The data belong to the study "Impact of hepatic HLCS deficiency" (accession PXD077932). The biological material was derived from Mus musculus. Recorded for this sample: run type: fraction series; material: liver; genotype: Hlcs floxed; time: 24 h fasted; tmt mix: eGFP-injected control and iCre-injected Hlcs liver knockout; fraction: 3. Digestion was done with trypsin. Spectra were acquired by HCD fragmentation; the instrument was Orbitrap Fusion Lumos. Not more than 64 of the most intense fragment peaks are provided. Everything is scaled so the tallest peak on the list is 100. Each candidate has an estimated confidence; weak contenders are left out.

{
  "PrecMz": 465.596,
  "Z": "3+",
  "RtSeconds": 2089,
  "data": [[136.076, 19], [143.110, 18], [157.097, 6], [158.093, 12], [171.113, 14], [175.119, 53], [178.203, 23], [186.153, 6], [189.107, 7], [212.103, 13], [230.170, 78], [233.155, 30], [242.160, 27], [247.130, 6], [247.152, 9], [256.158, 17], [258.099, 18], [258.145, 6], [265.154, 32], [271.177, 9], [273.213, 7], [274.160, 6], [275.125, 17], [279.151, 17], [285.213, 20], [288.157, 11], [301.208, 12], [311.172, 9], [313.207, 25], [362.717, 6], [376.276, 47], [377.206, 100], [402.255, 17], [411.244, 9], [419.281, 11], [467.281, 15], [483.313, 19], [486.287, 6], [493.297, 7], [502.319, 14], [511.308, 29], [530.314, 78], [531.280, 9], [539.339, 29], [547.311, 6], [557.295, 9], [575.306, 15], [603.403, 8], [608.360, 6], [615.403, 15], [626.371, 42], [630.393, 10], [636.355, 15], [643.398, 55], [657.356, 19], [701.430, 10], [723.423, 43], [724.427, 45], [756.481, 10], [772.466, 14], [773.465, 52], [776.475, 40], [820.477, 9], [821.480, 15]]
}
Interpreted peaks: y1 +K[+229.1629] at 376.276, y2 +Y at 539.339, y3 +S at 626.371, y4 +P at 723.423, y5 +P at 820.477, b1 +[+229.1629]-M[+15.9949] at 377.206, b3 +PT at 575.306, y3-H2O at 608.360, b3-CH4SO at 511.308, b3-H2O at 557.295, a3 at 547.311, immonium Y at 136.076, whole tag at 230.170
Suggested sequence: [+229.1629]-M[+15.9949]PTPPSYK[+229.1629] - 0.99
Modifications: a TMT 6/10/11-plex tag on the N-terminus, oxidation on M1 and a TMT 6/10/11-plex tag on K8 | Formula: C58[13C]8H105N11[15N]2O17S | Intensity explained: 32% | Bond coverage: 6 of 7 | From protein: Transketolase (Tkt, P40142) | Protein positions: 303-310